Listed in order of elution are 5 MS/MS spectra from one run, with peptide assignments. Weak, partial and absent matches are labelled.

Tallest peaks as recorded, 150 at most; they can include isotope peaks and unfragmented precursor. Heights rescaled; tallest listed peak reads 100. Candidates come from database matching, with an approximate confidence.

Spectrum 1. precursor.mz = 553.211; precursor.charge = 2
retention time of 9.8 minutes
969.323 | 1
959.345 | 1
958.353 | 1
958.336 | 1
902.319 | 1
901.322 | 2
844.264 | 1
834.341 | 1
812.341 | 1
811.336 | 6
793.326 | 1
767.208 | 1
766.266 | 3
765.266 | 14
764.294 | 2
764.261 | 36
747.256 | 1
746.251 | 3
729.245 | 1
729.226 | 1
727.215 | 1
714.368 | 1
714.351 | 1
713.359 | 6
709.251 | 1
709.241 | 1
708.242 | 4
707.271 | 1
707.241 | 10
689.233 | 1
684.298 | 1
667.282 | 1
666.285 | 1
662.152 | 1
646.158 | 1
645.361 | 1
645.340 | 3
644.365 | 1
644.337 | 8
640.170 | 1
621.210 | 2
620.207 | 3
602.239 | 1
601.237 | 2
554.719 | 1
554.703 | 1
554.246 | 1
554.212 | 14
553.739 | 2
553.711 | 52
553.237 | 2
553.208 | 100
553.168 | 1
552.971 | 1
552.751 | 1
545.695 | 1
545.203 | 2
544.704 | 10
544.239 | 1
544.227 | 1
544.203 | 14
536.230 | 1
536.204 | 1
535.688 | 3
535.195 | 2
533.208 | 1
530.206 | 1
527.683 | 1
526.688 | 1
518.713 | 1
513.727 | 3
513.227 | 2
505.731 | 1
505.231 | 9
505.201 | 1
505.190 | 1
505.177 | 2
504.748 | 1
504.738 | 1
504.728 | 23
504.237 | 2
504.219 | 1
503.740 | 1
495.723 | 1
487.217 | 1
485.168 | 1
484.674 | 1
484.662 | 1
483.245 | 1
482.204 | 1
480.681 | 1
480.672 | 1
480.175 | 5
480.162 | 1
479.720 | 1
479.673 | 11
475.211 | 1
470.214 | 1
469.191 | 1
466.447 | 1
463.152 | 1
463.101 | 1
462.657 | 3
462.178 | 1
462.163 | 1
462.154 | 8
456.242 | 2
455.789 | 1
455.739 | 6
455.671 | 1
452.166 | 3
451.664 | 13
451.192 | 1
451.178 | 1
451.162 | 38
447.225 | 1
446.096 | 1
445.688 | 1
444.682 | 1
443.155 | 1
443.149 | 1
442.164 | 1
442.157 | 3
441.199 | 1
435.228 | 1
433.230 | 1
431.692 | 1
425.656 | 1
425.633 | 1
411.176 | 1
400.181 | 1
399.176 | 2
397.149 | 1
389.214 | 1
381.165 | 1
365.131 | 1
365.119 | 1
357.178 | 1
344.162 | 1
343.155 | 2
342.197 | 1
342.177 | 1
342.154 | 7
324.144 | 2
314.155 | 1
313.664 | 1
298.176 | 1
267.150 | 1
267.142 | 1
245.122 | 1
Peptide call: FGHGSDY(ph)SR
Reliability: 99%
Taxon: Homo sapiens
Observed mass: 1104.407 Da
Annotation: {"553.21": "precursor^2+", "553.71": "precursor^2+ isotope", "451.16": "y7^2+", "764.26": "y6", "544.20": "precursor-H2O^2+", "554.21": "precursor^2+ 2nd isotope", "765.27": "y6 isotope", "451.66": "y7^2+ isotope", "479.67": "y8^2+", "707.24": "y5", "544.70": "precursor-H2O^2+ isotope", "342.15": "b3", "480.18": "y8^2+ isotope", "708.24": "y5 isotope", "452.17": "y7^2+ 2nd isotope", "442.16": "y7-H2O^2+", "620.21": "y4", "746.25": "y6-H2O", "766.27": "y6 2nd isotope", "545.20": "precursor-H2O^2+ 2nd isotope", "505.18": "y3", "901.32": "y7", "399.18": "b4", "343.16": "b3 isotope", "601.24": "b6", "621.21": "y4 isotope", "324.14": "b3-H2O", "902.32": "y7 isotope", "602.24": "b6 isotope", "480.67": "y8^2+ 2nd isotope", "958.34": "y8", "245.12": "y2-NH3", "397.15": "internal HGSD", "844.26": "b7", "554.72": "precursor^2+ 3rd isotope", "400.18": "b4 isotope", "689.23": "y5-H2O", "709.24": "y5 2nd isotope", "959.35": "y8 isotope", "446.10": "internal SDY(ph)", "480.68": "y8^2+ 2nd isotope", "504.22": "precursor-H3PO4^2+", "747.26": "y6-H2O isotope", "709.25": "y5 2nd isotope", "381.17": "b4-H2O"}

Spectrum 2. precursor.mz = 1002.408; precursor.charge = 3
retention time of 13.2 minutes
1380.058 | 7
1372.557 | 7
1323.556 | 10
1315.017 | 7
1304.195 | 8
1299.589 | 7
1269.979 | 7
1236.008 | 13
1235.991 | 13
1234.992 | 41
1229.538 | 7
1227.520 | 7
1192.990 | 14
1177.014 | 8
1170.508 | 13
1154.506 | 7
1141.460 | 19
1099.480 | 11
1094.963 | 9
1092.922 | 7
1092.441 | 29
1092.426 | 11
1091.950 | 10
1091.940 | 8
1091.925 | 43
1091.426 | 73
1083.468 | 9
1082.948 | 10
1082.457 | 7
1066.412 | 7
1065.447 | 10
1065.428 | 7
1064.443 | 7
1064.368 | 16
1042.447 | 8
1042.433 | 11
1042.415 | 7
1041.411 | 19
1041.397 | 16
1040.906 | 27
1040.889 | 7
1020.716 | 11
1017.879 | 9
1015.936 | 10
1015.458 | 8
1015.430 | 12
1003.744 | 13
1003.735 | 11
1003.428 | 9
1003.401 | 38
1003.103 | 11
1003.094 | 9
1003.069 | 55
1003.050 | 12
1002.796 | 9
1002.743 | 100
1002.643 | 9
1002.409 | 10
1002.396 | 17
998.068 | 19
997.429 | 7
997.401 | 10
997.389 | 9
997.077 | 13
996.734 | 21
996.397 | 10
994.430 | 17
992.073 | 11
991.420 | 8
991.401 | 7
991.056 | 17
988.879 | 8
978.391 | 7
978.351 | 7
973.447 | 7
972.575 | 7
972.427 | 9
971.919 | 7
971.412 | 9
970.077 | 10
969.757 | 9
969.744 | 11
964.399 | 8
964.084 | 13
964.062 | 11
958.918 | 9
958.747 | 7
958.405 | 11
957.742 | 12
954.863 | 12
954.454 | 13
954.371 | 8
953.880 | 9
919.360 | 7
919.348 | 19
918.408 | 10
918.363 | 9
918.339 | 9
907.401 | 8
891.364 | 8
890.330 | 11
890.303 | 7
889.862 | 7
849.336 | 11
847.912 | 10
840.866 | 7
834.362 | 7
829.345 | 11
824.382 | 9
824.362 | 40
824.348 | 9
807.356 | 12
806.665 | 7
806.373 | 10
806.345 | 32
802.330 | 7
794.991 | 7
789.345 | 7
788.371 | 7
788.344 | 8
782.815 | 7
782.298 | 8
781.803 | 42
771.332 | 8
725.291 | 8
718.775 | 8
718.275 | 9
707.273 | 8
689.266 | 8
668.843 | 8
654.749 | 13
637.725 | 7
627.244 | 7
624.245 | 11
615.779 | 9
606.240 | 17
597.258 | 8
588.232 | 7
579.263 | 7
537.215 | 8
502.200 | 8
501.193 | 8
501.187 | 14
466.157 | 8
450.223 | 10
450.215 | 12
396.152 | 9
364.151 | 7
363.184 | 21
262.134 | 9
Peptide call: SSSTSSSTVTSSAGSEQQNQSSS(ph)GSESTDK
Reliability: 50%
Other contenders: SSSTSSSTVTSSAGSEQQNQSSSGS(ph)ESTDK, 25%; SSSTSSSTVTSSAGSEQQNQSS(ph)SGSESTDK, 15%; SSSTSSSTVTSSAGSEQQNQS(ph)SSGSESTDK, 10%
The doubt is over which residue is modified.
Taxon: Homo sapiens
Observed mass: 3004.202 Da
Annotation for the first candidate: {"1091.43": "y21^2+", "1091.93": "y21^2+ isotope", "781.80": "y14^2+", "1234.99": "y24^2+", "824.36": "b9", "806.35": "b9-H2O", "1040.91": "y20^2+", "363.18": "y3", "996.73": "precursor-NH3^3+", "1041.41": "y20^2+ isotope", "994.43": "b11-H2O", "606.24": "b7-H2O", "1064.37": "y10", "997.08": "precursor-NH3^3+ isotope", "1170.51": "b13", "1099.48": "b12", "1042.43": "y21-H3PO4^2+", "890.33": "y8", "1092.43": "y21^2+ 2nd isotope", "969.74": "precursor-H3PO4^3+", "624.25": "b7", "1002.41": "precursor^3+", "996.40": "precursor-H2O^3+", "1091.95": "y22-H3PO4^2+", "450.22": "y4", "970.08": "precursor-H3PO4^3+ isotope", "1323.56": "y27-H3PO4^2+", "997.39": "y19^2+", "953.88": "y18^2+", "918.34": "y17^2+", "537.22": "b6", "988.88": "y19-NH3^2+", "725.29": "b8", "782.30": "y14^2+ isotope", "907.40": "b10-H2O", "707.27": "b8-H2O", "1227.52": "b14", "1229.54": "y25-H3PO4^2+", "1092.92": "y21^2+ 3rd isotope", "1372.56": "y27^2+", "579.26": "y5", "840.87": "y16-H3PO4^2+", "1269.98": "y25-NH3^2+"}

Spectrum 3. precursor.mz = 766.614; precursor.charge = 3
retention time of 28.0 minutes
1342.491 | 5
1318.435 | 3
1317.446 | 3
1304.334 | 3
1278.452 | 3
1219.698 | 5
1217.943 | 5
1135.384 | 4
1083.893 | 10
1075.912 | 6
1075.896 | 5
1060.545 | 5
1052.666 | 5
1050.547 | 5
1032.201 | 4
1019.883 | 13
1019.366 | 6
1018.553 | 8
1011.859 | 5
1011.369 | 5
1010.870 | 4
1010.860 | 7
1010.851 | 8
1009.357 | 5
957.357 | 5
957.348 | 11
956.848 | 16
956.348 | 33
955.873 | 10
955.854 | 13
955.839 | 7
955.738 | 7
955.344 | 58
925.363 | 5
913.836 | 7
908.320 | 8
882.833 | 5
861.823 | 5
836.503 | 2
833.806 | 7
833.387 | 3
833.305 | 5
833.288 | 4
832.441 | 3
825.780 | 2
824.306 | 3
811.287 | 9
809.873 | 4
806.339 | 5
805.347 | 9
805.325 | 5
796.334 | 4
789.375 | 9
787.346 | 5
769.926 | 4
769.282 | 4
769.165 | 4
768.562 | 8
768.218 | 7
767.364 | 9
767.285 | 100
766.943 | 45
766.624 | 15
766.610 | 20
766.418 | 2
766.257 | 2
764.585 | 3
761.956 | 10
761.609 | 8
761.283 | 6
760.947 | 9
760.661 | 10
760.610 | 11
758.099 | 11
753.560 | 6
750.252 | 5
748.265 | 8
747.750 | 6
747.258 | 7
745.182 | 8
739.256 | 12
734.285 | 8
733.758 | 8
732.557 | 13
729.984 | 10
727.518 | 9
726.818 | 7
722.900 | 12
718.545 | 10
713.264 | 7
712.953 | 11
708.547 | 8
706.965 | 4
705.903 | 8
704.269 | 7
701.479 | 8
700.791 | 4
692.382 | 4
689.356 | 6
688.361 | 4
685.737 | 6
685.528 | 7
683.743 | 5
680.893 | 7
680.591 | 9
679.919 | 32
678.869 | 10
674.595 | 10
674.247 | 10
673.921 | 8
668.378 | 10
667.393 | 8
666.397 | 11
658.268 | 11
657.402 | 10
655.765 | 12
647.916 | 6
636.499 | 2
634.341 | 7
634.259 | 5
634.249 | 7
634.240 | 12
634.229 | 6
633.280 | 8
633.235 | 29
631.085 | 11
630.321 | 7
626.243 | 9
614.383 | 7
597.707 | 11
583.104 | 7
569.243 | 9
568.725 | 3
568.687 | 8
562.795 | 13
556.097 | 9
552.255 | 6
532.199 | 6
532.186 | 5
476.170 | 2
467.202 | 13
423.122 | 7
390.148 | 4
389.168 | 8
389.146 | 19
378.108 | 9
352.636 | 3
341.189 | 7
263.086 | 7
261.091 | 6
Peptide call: MEQPFYHDDSY(ph)TATGY(ph)GR
Reliability: 65%
Other contenders: MEQPFY(ph)HDDSYTATGY(ph)GR, 25%
The doubt is over which residue is modified.
Taxon: Homo sapiens
Observed mass: 2296.820 Da
Annotation for the first candidate: {"955.34": "y15^2+", "766.94": "precursor^3+ isotope", "679.92": "y16^3+", "633.24": "y5", "766.61": "precursor^3+", "389.15": "b3", "467.20": "b7^2+", "955.85": "y15^2+ isotope", "634.24": "y5 isotope", "760.61": "precursor-H2O^3+", "1083.89": "y17^2+", "760.95": "precursor-H2O^3+ isotope", "633.28": "b5", "704.27": "y6", "747.26": "b11^2+", "1010.86": "y16-NH3^2+", "833.81": "b13^2+ isotope", "955.84": "y15^2+ isotope", "261.09": "b2", "761.28": "precursor-H2O^3+ 2nd isotope", "1019.37": "y16^2+", "805.33": "y7", "1011.37": "y16-NH3^2+ isotope", "833.31": "b13^2+", "532.19": "y4", "833.29": "y13^2+", "796.33": "b6", "1135.38": "y9", "390.15": "b3 isotope", "352.64": "y6^2+", "824.31": "b13-H2O^2+"}

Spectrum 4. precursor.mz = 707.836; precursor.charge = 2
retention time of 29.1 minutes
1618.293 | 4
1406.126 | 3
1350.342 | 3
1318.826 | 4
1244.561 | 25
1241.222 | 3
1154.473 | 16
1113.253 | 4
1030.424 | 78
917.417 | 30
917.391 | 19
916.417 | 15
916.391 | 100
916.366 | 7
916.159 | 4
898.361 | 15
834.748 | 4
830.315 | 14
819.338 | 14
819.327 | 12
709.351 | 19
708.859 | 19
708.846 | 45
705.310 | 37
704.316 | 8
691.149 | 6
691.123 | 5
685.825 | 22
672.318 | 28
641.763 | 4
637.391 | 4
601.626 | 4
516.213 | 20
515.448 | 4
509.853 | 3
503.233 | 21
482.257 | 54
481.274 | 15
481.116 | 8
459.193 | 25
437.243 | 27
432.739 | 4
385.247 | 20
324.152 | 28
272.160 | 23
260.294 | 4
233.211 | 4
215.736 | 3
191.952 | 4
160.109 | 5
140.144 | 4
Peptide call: AVTLNPDNSY(ph)IK
Reliability: 99%
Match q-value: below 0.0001
Taxon: Homo sapiens
Observed mass: 1413.657 Da
Annotation: {"916.39": "y7", "1030.42": "y8", "482.26": "b5-NH3", "672.32": "y11^2+", "1244.56": "y10", "272.16": "b3", "503.23": "y3", "385.25": "b4", "917.39": "y7 isotope", "898.36": "y7-H2O", "481.27": "b5-H2O", "819.33": "y6", "704.32": "y5"}

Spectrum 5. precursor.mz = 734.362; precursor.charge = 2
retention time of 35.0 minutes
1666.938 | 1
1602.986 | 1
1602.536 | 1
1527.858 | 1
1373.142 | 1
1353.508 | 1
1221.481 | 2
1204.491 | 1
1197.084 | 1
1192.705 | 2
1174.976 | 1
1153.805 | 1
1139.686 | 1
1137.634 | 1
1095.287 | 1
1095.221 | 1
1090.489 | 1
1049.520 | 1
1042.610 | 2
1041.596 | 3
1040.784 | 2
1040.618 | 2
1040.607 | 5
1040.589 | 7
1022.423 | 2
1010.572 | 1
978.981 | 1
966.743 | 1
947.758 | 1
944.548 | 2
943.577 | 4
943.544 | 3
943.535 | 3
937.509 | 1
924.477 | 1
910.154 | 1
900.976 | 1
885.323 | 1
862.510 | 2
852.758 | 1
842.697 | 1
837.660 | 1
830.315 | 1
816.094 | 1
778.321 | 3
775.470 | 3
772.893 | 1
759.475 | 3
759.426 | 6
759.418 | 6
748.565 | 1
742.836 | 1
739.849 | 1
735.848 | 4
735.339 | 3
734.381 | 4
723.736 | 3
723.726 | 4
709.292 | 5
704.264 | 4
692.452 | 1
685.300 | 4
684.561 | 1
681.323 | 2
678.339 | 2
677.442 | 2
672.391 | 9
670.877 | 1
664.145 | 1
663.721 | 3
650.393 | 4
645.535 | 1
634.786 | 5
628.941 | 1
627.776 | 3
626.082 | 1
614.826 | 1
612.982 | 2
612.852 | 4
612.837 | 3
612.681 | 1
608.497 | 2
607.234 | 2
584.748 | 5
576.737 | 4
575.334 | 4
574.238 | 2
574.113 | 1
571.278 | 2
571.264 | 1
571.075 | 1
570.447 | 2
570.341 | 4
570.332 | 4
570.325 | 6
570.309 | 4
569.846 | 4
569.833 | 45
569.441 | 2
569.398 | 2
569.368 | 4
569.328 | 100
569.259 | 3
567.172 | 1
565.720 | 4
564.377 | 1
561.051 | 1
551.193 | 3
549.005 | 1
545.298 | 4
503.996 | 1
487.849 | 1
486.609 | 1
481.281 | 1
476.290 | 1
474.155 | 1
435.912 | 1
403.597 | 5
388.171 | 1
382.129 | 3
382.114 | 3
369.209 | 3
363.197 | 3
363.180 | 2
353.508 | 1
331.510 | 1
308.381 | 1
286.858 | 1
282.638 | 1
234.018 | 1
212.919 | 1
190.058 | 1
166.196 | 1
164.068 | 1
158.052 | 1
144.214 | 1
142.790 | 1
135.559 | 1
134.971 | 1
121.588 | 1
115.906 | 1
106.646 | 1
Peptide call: YS(ph)PPAISPLVSEK
Reliability: 90%
Other contenders: Y(ph)SPPAISPLVSEK, 10%
The doubt is over which residue is modified.
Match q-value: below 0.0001
Taxon: Homo sapiens
Observed mass: 1466.709 Da
Annotation for the first candidate: {"569.33": "y11^2+", "672.39": "y6", "759.43": "y7", "709.29": "b6", "1040.61": "y10", "575.33": "y5", "778.32": "b7-H2O", "943.54": "y9", "944.55": "y9 isotope", "1137.63": "y11"}

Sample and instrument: The biological source of the sample is Homo sapiens. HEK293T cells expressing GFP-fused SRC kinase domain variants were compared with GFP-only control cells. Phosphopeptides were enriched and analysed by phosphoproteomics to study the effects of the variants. Experimental condition: strain: HEK293T; material: cell lysate; extract: TiO2 phosphopeptide enrichment. Digest: trypsin.